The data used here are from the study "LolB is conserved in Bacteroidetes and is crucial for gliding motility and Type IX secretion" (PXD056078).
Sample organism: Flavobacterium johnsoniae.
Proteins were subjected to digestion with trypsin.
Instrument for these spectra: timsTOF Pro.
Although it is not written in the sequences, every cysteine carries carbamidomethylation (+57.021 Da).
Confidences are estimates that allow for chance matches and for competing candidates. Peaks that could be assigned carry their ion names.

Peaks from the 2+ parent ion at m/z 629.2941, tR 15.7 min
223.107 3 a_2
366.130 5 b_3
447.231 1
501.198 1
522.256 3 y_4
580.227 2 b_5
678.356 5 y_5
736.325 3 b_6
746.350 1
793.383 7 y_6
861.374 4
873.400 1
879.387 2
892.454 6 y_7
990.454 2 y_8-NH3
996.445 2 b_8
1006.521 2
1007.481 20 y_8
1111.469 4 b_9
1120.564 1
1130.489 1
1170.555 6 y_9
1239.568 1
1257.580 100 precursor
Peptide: SYDVDRPYDK
P(correct): 0.99
Molecular formula: C55H80N14O20 | Monoisotopic mass: 1256.5673 Da | Mass error: +5.0 ppm | Matched intensity: 91% | Cleavages seen: 8 of 9 | Protein: Protein involved in gliding motility RemB (SAMN05444388_101257, A0A1M5G520) | Location: 621-630 | Protein's organism: Flavobacterium johnsoniae | Neutral mass: 1256.574 Da